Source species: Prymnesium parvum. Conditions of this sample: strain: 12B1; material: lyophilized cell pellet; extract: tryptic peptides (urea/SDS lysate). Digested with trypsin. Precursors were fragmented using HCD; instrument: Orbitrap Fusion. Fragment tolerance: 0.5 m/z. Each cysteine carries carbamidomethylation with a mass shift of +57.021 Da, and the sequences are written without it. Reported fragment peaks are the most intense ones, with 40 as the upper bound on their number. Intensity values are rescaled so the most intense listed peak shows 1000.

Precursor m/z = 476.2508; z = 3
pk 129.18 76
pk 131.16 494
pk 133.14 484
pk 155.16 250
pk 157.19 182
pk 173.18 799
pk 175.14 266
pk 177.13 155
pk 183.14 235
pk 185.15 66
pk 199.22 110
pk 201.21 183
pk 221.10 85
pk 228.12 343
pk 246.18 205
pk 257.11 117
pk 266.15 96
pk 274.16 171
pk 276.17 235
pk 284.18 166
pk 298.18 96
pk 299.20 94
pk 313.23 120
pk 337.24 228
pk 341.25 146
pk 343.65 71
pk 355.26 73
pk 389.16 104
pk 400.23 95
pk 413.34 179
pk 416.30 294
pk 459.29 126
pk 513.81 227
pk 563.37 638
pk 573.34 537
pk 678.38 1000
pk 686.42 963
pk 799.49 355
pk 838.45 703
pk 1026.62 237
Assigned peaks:
175.14 → y(1)
276.17 → y(2)
413.34 → y(3)
573.34 → y(4)
686.42 → y(5)
343.65 → y(5)++
799.49 → y(6)
400.23 → y(6)++
1026.62 → y(9)
513.81 → y(9)++
563.37 → y(10)++
201.21 → b(2)
157.19 → y(1)-H2O
183.14 → b(2)-H2O
284.18 → b(3)-H2O
173.18 → a(2)
274.16 → a(3)
Proposed peptide: EATVGGLILCHTR 0.99
Theoretical neutral mass: 1425.7398 Da | Error: -6.5 ppm | Cleavages seen: 9 of 12 | Source protein: RNA helicase (AB1Y20_005435, A0AB34J456) | Location: 106-118 | Species: Prymnesium parvum | Order not shown by the fragments: E1-A2, G5-L7